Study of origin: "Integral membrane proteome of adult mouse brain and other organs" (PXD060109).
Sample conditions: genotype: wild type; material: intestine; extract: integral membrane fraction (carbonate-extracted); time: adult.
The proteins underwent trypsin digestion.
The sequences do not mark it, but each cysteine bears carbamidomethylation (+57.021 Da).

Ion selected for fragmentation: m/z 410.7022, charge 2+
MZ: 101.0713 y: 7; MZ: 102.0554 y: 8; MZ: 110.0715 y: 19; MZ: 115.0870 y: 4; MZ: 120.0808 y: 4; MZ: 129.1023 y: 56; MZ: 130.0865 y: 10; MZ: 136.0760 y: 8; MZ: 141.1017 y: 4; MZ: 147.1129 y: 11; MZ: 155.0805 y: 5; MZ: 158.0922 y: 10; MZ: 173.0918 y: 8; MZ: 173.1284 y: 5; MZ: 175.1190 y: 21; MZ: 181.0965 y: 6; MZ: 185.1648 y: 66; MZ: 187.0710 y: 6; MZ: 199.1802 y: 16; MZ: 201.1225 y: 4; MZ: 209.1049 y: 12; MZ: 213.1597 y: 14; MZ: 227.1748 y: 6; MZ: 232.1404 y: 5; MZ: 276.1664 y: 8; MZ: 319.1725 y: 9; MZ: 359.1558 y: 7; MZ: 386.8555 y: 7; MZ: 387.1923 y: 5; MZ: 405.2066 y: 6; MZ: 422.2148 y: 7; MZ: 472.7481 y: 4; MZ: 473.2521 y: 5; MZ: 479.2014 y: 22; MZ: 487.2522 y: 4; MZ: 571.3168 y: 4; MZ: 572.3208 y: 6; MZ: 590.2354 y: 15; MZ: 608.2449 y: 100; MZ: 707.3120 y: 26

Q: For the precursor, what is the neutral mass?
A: First m/z − 1.00728, then × 2: 819.390 Da.

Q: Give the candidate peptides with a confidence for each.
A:
- LVECSGR 0.99

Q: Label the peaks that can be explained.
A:
y1+ +R: 175.1190
y2+ +G: 232.1404
y3+ +S: 319.1725
y4+ +C: 479.2014
y5+ +E: 608.2449
y6+ +V: 707.3120
b2+ +LV: 213.1597
y1-NH3+: 158.0922
y5-H2O+: 590.2354
a2+: 185.1648
immonium E: 102.0554